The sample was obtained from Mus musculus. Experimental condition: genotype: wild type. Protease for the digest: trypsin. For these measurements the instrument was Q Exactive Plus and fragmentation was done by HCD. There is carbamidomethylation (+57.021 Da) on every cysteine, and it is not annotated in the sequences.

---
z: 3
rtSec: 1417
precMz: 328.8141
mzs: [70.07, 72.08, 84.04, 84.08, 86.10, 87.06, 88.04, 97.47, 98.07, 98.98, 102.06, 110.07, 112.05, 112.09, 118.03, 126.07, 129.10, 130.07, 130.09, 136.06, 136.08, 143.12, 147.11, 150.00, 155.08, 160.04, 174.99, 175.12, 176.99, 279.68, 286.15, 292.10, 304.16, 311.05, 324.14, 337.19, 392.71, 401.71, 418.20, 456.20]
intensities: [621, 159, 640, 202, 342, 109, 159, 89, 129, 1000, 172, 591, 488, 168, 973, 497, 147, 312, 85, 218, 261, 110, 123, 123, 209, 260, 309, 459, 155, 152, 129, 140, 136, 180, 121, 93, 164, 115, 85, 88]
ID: HWDQNER (fairly confident)
Modified residues: none
Chemical formula: C41H57N15O14
Theoretical neutral mass: 983.4209 Da
Protein: Amino acid transporter heavy chain SLC3A2 (Slc3a2, P10852)
Order not shown by the fragments: H1-W2, D3-Q4
Fragment assignments: imm E-H2O 84.04 | imm N 87.06 | imm D 88.04 | imm E 102.06 | imm H 110.07 | imm R-NH3 112.09 | y1 175.12 | y2-H2O 286.15 | y2 304.16 | b2 324.14 | y3 418.20